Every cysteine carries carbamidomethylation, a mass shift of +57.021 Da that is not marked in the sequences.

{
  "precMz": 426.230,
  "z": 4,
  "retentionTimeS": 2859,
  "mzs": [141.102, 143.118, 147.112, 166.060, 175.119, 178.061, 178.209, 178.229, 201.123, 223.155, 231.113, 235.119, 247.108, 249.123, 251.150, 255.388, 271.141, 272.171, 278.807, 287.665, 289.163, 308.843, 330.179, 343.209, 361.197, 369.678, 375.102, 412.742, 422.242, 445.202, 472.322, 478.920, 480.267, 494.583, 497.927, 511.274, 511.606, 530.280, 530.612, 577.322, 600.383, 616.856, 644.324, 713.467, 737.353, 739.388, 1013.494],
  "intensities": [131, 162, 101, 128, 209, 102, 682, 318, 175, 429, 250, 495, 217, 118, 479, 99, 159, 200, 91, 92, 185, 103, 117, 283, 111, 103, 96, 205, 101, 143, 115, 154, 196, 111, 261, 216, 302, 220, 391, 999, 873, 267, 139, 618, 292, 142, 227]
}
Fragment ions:
- 175.119: y1 +R
- 272.171: y2 +P
- 343.209: y3 +A
- 480.267: y4 +H
- 577.322: y5 +P
- 289.163: y5(2+)
- 737.353: y6 +C
- 1013.494: y8 +YI
- 497.927: y11(3+) +HVK[+114.0429]
- 530.280: y12(3+) +P
- 739.388: internal PHVK[+114.0429]Y
- 530.612: y12(3+) M+1
Hits:
#1 LPHVK[+114.0429]YICPHAPR (0.99)
Elemental formula: C77H120N24O18S; Matched intensity: 31%; Taxon: Homo sapiens; Neutral mass: 1700.891 Da

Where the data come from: The sample originates from Homo sapiens. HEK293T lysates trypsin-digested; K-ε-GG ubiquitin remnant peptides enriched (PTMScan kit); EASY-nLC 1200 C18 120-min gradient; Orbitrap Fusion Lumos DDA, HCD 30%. Conditions of this sample: strain: HEK293T; material: cells; genotype: mysterin RING finger mutant (H4014N) overexpression; extract: K-ε-GG ubiquitin remnant peptide enrichment. enzyme=trypsin. Instrument: Orbitrap Fusion Lumos; fragmentation: HCD.